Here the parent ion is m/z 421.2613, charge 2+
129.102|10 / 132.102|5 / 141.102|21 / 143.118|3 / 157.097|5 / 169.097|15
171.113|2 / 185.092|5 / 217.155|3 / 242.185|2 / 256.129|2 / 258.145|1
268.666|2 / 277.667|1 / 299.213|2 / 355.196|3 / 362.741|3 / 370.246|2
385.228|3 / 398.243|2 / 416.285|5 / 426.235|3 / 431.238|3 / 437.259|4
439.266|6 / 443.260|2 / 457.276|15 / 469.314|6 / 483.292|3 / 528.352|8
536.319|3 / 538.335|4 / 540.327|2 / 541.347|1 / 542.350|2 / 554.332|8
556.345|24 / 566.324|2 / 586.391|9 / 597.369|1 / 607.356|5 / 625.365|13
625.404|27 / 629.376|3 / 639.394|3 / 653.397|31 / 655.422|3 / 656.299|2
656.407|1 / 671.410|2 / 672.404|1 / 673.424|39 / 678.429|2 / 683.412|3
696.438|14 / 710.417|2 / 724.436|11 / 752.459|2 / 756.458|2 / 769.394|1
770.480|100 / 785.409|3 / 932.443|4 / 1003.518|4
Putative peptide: APSGLKAVV (confidence 0.99)
Calculated mass: 840.5069 Da | Mass error: +1.4 ppm | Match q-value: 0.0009 | Protein's organism: Homo sapiens | Precursor neutral mass: 840.508 Da
Annotated peaks: a2 at 141.102, internal-GL-CO at 143.118, internal-PS-CO at 157.097, b2 at 169.097, internal-GL at 171.113, internal-PS at 185.092, y2 at 217.155, internal-LK at 242.185, b3 at 256.129, internal-SGL at 258.145, b6-H2O++ at 268.666, b6++ at 277.667, internal-PSGL at 355.196, internal-GLKA at 370.246, y4 at 416.285, b5 at 426.235, internal-PSGLK at 483.292, b6-H2O at 536.319, b6 at 554.332, y6 at 586.391, a7 at 597.369, b7-H2O at 607.356, b7 at 625.365, y7-H2O at 655.422, y7 at 673.424, a8 at 696.438, b8 at 724.436, y8-H2O at 752.459, y8 at 770.480

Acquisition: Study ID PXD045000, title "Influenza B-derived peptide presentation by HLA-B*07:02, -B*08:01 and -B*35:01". Organism of origin: Homo sapiens. Sample details: strain: C1R.B*07:02; material: B-lymphoblastoid cells; genotype: transfected with HLA-B*07:02; treatment: uninfected; extract: HLA class I peptides immunopurified with W6/32 antibody; fraction: pool 4. These are peptides measured without any protease digest. For these measurements the instrument was Q Exactive.